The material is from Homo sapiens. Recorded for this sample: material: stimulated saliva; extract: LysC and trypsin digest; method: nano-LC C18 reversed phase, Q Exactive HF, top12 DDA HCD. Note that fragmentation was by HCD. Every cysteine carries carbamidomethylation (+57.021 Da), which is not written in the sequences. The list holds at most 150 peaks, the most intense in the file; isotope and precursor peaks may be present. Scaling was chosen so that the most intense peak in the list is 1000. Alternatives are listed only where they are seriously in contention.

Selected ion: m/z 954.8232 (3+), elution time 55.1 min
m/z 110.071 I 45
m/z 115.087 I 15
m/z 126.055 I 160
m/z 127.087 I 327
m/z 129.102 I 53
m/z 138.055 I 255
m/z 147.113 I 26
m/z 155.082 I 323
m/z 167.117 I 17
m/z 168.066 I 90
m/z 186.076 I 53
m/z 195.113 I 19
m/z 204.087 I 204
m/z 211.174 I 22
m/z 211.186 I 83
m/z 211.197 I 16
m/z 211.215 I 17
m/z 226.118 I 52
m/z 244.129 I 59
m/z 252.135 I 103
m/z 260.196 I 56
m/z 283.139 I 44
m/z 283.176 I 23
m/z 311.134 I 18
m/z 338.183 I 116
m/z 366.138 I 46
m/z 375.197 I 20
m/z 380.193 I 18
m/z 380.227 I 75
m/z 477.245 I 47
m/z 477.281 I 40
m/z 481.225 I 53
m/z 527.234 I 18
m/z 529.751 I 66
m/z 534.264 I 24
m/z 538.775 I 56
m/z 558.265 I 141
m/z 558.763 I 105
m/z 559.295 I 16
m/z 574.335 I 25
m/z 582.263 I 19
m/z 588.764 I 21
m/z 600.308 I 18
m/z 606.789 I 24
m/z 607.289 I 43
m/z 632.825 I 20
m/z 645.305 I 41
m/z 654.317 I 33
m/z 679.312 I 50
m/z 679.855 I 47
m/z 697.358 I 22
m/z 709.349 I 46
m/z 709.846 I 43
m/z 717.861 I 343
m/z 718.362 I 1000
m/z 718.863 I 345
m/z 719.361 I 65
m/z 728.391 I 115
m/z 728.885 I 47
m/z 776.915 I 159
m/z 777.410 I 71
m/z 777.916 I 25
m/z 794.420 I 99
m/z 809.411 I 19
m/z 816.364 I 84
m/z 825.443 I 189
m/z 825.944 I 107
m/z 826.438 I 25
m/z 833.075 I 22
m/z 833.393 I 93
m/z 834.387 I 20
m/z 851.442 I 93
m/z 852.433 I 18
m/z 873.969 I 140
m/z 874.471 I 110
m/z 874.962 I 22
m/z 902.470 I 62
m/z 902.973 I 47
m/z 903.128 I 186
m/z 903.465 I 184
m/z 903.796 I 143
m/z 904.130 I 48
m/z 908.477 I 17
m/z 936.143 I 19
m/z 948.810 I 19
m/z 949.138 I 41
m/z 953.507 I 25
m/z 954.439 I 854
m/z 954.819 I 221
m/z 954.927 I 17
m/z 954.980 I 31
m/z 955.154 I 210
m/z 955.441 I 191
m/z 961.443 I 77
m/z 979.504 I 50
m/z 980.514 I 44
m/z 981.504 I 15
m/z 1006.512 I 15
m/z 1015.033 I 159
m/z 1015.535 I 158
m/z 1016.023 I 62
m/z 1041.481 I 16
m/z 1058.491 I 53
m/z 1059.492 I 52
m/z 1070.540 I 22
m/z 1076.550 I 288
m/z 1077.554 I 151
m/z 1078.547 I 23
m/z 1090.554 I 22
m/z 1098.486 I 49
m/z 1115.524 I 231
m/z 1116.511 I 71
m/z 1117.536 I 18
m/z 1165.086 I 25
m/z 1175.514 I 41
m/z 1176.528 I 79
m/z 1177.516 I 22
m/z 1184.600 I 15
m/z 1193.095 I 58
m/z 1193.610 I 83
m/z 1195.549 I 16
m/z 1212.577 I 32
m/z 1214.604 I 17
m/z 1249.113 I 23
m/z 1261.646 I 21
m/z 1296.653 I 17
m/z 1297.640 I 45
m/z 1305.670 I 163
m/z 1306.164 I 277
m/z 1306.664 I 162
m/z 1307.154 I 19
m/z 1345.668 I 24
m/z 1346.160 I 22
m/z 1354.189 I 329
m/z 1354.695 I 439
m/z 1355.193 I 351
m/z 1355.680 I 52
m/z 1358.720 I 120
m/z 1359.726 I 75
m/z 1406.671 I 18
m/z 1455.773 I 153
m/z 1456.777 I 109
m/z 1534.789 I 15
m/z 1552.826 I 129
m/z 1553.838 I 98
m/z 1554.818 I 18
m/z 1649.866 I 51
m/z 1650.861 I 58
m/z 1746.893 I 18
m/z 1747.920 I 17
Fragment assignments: y28^2+ M+1 (1354.695) | y28^2+ M+2 (1355.193) | y28^2+ (1354.189) | a2 (127.087) | b2 (155.082) | y11 (1076.550) | y27^2+ M+1 (1306.164) | b12 (1115.524) | y17^2+ (825.443) | y28^3+ (903.128) | y28^3+ M+1 (903.465) | y27^2+ (1305.670) | y27^2+ M+2 (1306.664) | y16^2+ (776.915) | y21^2+ (1015.033) | y21^2+ M+1 (1015.535) | y15 (1455.773) | y11 M+1 (1077.554) | y28^3+ M+2 (903.796) | y18^2+ (873.969) | y16 (1552.826) | y14 (1358.720) | y15^2+ (728.391) | y18^2+ M+1 (874.471) | y15 M+1 (1456.777) | y17^2+ M+1 (825.944) | b3 (252.135) | y8 (794.420) | y16 M+1 (1553.838) | y9 (851.442) | b9 (833.393) | b9-NH3 (816.364) | y14 M+1 (1359.726) | int PPGK (380.227) | y16^2+ M+1 (777.410) | y19^2+ (902.470) | y2-NH3 (244.129) | y17 M+1 (1650.861) | y25^2+ (1193.095) | y11^2+ (538.775) | y1-H2O (129.102) | b11 (1058.491) | b11 M+1 (1059.492) | int PQ (226.118) | y17 (1649.866) | y10 (979.504) | b12-NH3 (1098.486) | y28^3+ M+3 (904.130) | b5 (477.245) | y14^2+ (679.855) | y19^2+ M+1 (902.973) | int PQG (283.139) | y10 M+1 (980.514) | precursor-NH3^3+ M+1 (949.138) | int PPPGK (477.281) | b13 (1212.577) | y1 (147.113) | y16^2+ M+2 (777.916) | int PPPPGK (574.335) | y28-NH3^2+ (1345.668) | b6 (534.264) | int PGK (283.176) | y7 (697.358) | y28-NH3^2+ M+1 (1346.160) | y22-NH3^2+ (1070.540) | y13 (1261.646) | y4 (375.197) | precursor-NH3^3+ (948.810) | int PP (195.113) | int PQGGNQ (582.263) | y6 (600.308) | b15 (1406.671) | int PPQG (380.193) | int PP-CO (167.117) | b11-NH3 (1041.481) | b13-NH3 (1195.549) | y25-NH3^2+ (1184.600) | y21-NH3^2+ (1006.512)
Match: GPPPQGGNQPQGPPPPPGKPQGPPPQGGNK at M+1 (0.90)
Mods: none | Formula: C126H193N39O38 | Matched intensity: 55% | Bond coverage: 20 of 29 | Observed mass: 2861.448 Da (M+1 peak) | Stretches of unproven order: G1-P2, P4-Q5, G7-Q9, P10-Q11, G18-K19, P25-Q26, G27-N29